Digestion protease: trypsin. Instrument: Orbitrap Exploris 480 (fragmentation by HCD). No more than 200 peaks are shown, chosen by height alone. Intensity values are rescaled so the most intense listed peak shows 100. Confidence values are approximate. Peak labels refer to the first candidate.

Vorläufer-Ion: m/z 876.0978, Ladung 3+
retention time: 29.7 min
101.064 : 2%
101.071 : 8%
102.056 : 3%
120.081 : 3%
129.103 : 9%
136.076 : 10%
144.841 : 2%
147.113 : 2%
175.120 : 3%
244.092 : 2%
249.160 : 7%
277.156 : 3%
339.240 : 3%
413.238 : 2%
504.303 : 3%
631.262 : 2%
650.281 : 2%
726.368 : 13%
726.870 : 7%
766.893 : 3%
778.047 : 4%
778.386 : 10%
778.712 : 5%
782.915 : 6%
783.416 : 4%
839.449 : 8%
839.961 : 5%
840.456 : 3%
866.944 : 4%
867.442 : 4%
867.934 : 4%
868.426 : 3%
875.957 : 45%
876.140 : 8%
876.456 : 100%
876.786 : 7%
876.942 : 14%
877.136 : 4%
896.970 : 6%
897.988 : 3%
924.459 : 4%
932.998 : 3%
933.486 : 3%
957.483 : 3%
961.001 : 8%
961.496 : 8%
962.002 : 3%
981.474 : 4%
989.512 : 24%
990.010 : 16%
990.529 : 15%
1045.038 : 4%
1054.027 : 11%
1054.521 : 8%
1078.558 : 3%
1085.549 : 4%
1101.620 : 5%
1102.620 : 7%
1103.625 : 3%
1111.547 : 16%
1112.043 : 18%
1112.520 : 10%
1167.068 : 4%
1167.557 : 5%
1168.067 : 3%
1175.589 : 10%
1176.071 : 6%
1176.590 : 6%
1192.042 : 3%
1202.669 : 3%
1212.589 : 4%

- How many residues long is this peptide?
  A total of 23 residues.

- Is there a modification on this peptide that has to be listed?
  No.

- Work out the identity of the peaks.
  175.12: y1 +R
924.46: y7
726.37: y12 2+
782.92: y13 2+ +L
839.45: y14 2+ +L
896.97: y15 2+ +D
961.00: y17 2+ +GA
989.51: y18 2+ +G
1054.03: y19 2+ +E
1111.55: y20 2+ +D
1175.59: y21 2+ +Q
277.16: b2 +YL
1045.04: y19-H2O 2+
1167.07: y21-NH3 2+
249.16: a2
244.09: int(QD)
101.07: immonium Q
102.06: immonium E
136.08: immonium Y
726.87: y12 2+ isotope
783.42: y13 2+ isotope
961.50: y17 2+ isotope
962.00: y17 2+ 2nd isotope
990.01: y18 2+ isotope
1054.52: y19 2+ isotope
1112.04: y20 2+ isotope

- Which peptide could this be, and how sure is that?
  YLQDEGGADLLPTTIDSYTRQNR
Confidence: 0.99